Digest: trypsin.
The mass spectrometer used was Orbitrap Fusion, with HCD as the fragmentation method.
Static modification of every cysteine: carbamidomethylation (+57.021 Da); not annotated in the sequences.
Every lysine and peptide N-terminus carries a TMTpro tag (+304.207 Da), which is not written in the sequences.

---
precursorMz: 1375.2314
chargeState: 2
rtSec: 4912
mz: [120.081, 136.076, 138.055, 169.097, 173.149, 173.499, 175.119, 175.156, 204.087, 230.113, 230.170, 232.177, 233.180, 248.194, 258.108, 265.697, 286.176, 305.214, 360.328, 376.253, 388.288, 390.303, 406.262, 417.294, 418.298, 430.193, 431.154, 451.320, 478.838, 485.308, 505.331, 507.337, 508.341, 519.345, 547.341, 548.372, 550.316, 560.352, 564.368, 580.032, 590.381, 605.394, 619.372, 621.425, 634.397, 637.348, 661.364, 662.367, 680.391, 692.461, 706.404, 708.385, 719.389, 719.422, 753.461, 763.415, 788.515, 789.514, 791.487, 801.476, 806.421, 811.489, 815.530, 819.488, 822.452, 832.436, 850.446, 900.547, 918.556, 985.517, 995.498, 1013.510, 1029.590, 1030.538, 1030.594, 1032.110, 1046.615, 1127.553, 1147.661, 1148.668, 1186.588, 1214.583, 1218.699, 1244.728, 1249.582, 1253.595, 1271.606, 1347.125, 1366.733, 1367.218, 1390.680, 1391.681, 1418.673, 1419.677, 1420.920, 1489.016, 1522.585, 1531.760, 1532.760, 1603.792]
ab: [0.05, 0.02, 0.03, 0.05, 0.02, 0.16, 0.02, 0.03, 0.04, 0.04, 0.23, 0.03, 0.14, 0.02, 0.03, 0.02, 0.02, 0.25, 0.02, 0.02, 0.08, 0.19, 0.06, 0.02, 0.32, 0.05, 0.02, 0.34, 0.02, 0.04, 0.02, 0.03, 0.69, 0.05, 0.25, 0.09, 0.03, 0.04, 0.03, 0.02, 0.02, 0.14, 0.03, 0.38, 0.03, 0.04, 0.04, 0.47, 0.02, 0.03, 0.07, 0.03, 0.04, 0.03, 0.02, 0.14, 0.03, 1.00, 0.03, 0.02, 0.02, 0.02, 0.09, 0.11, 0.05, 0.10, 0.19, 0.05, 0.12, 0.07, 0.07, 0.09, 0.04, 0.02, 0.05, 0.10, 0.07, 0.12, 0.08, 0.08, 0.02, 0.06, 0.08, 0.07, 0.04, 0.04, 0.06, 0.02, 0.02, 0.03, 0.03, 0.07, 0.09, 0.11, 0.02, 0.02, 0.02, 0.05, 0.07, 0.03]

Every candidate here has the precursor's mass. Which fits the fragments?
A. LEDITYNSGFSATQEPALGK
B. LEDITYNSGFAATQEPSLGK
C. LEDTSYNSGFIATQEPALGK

(C)

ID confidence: confident
Fragment matches:
789.51: y(5)
508.34: y(2)
662.37: b(3)
621.43: y(3)
451.32: y(1)
418.30: b(1)
305.21: intact tag
547.34: b(2)
390.30: a(1)
850.45: b(5)
763.42: b(4)
1127.55: b(7)
918.56: y(6)
1419.68: b(10) M+1
832.44: b(5)-H2O
1418.67: b(10)
1013.51: b(6)
1148.67: y(8) M+1
1147.66: y(8)
1218.70: y(9)
1532.76: b(11) M+1
1046.62: y(7)
985.52: y(16)-NH3++
995.50: b(6)-H2O
1271.61: b(9)
1214.58: b(8)
169.10: int(PA)
519.35: a(2)
822.45: a(5)
1531.76: b(11)
1030.59: y(7)-NH3 M+1
900.55: y(6)-H2O
120.08: F immonium
430.19: int(ATQE)
1253.60: b(9)-H2O
230.11: int(TQ)
1029.59: y(7)-NH3
692.46: y(4)
1390.68: a(10)
258.11: int(QE)
1186.59: a(8)
286.18: int(IAT)
136.08: Y immonium